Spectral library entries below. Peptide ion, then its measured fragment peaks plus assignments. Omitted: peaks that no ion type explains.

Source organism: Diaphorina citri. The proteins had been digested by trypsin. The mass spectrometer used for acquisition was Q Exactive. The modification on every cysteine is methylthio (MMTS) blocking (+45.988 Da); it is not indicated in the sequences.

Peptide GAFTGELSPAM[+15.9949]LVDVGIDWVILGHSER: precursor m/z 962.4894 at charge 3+
249.123/31 = internal-FT
276.133/22 = b3
288.119/23 = internal-TGE
316.133/35 = internal-PAM[+15.9949]
377.184/26 = b4
391.191/16 = y3
401.202/17 = internal-TGEL
403.163/18 = internal-SPAM[+15.9949]
429.218/23 = internal-PAM[+15.9949]L
545.234/31 = b6-H2O
585.275/98 = y5
643.316/23 = internal-PAM[+15.9949]LVD
658.318/22 = b7-H2O
698.361/60 = y6
763.364/23 = b8
811.440/44 = y7
910.511/34 = y8
1062.052/63 = y19++
1073.569/16 = y20-CH4SO++
1096.580/52 = y9
1105.568/37 = y20++
1211.628/61 = y10
1381.722/100 = y12
1480.786/29 = y13
1595.826/57 = y14
1694.892/37 = y15
P(correct): 99%

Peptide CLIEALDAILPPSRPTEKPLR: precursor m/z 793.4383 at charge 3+
175.119/30 = y1
183.149/22 = internal-LP-CO
211.145/12 = internal-LP
215.139/22 = internal-IE-CO
235.093/85 = a2
243.134/27 = internal-IE
263.088/90 = b2
300.154/18 = internal-ALD
314.171/22 = internal-IEA
376.172/23 = b3
505.215/13 = b4
513.352/29 = y4
576.251/22 = b5
630.858/11 = y11-NH3++
639.371/100 = y11++
695.912/47 = y12++
752.452/25 = y13++
752.955/30 = y13++ 13C
787.975/45 = y14++
788.477/55 = y14++ 13C
840.502/10 = y7
845.486/63 = y15++
845.989/78 = y15++ 13C
875.403/15 = b8
902.030/47 = y16++
937.548/51 = y17++
1002.071/43 = y18++
1002.568/66 = y18++ 13C
1058.607/22 = y19++
1260.714/17 = y11-NH3
P(correct): 99%